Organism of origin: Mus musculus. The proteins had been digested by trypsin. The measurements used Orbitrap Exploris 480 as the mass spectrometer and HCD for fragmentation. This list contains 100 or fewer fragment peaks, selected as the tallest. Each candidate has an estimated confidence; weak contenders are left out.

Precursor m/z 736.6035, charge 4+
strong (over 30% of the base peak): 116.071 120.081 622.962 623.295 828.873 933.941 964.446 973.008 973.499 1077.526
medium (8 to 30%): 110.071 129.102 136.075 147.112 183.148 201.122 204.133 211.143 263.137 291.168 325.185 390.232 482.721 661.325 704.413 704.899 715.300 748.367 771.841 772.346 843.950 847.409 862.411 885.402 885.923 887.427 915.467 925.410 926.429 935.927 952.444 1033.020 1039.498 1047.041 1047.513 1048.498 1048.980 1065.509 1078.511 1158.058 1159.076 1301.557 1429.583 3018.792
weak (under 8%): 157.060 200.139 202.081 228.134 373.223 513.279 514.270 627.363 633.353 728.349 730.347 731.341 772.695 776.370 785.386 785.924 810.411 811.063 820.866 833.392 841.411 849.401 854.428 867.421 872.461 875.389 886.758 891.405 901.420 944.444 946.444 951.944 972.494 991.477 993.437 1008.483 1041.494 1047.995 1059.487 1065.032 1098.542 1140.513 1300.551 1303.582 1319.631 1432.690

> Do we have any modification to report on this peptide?
Yes, the following: carbamidomethylation on C16.

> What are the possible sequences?
KLMSSNSTDLPLNIEC[+57.0215]FMNDKDVSGK
Chance of being right: 99%

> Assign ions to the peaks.
- imm. F, 120.081
- y1-H2O, 129.102
- y1, 147.112
- y2, 204.133
- y3, 291.168
- int(PLN), 325.185
- b3, 373.223
- y4, 390.232
- b9(2+), 482.721
- y16(3+), 622.962
- y16(3+) iso1, 623.295
- y6, 633.353
- b6, 661.325
- y12(2+), 715.300
- b7-H2O, 730.347
- b7-NH3, 731.341
- b7, 748.367
- y13(2+), 771.841
- y13(2+) iso1, 772.346
- y14(2+), 828.873
- b8, 849.401
- y8, 862.411
- y15(2+), 885.402
- y24(3+), 901.420
- y16-NH3(2+), 925.410
- y16(2+), 933.941
- b9-H2O, 946.444
- b9, 964.446
- y18-NH3(2+), 1039.498
- b18(2+), 1041.494
- y18(2+), 1047.995
- y18(2+) iso1, 1048.498
- b10-H2O, 1059.487
- b10, 1077.526
- y10, 1140.513
- y11, 1300.551
- y12, 1429.583

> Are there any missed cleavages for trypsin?
Yes; the enzyme missed 2, after K1 and K21.

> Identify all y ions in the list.
y1, y2, y3, y4, y6, y8, y10, y11, y12, y13, y14, y15, y16, y18 and y24.

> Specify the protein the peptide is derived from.
Heat shock protein 105 kDa (Hsph1, Q61699), residues 275 to 300.

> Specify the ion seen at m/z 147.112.
The m/z 147.112 peak is y1, meaning the last residue (K), charge 1+.